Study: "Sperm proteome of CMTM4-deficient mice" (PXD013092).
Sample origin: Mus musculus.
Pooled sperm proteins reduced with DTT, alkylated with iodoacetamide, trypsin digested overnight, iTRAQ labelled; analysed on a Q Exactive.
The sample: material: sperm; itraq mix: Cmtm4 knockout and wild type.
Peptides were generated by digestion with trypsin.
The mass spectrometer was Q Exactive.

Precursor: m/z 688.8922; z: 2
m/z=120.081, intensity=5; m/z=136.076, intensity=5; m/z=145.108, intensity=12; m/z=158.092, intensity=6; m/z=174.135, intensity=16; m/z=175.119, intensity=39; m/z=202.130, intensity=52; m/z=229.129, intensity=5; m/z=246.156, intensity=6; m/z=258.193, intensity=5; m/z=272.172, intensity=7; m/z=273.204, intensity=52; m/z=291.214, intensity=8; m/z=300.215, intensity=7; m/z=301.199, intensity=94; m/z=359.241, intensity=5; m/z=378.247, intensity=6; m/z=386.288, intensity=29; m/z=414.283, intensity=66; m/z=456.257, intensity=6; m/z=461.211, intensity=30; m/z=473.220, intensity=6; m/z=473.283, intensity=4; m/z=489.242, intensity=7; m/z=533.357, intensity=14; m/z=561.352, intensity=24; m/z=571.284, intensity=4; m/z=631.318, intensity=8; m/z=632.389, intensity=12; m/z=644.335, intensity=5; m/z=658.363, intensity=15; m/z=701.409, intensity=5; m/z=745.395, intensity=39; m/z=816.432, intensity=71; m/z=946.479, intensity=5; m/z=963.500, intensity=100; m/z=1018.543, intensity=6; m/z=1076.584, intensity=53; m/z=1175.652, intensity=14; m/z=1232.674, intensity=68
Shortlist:
#1 (+144.10)-GVLFASGQNLAR - 99%
Modifications: an iTRAQ 4-plex tag on the N-terminus | Molecular formula: C58[13C]3H101N18[15N]O17 | Theoretical neutral mass: 1375.7694 Da | Precursor mass error: +0.3 ppm | Bonds covered: 10 of 11 | Protein: Cytosol aminopeptidase (Lap3, Q9CPY7) | Position in protein: 189-200 | Organism: Mus musculus | Neutral mass: 1375.770 Da | Residues whose order the peaks leave open: G7-Q8
Fragment assignments:
- y1 +R, 175.119
- y2 +A, 246.156
- y3 +L, 359.241
- y4 +N, 473.283
- y6 +GQ, 658.363
- y7 +S, 745.395
- y8 +A, 816.432
- y9 +F, 963.500
- y10 +L, 1076.584
- y11 +V, 1175.652
- b1 +(+144.10)-G, 202.130
- b2 +V, 301.199
- b3 +L, 414.283
- b4 +F, 561.352
- b5 +A, 632.389
- b9, 1018.543
- y1-NH3, 158.092
- y2-NH3, 229.129
- y4-NH3, 456.257
- y9-NH3, 946.479
- b6-H2O, 701.409
- a1, 174.135
- a2, 273.204
- a3, 386.288
- a4, 533.357
- Imm-F, 120.081
- intact tag, 145.108